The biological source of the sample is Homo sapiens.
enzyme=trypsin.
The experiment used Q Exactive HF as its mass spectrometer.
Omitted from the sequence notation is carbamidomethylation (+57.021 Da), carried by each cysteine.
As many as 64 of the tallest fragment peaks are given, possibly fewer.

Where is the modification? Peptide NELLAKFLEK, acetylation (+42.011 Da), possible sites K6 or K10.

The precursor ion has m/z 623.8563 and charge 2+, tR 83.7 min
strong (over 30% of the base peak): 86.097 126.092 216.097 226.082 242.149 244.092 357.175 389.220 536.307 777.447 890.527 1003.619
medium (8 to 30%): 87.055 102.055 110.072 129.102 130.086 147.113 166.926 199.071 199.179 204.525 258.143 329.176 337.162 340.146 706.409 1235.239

The observation of y1 at 147.113 and y4 at 536.307 is consistent with K6 and inconsistent with K10. site: K6 | peptide: NELLAK(+42.01)FLEK.

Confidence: 0.99
Ions assigned:
86.097,immonium L/I
87.055,a1
102.055,immonium E
126.092,immonium K(ac)-NH3
129.102,y1-H2O
130.086,y1-NH3
147.113,y1
216.097,a2
226.082,b2-H2O
242.149,internal AK(+42.01)
244.092,b2
258.143,y2-H2O
340.146,b3-NH3
357.175,b3
389.220,internal AK(+42.01)F
536.307,y4
706.409,y5
777.447,y6
890.527,y7
1003.619,y8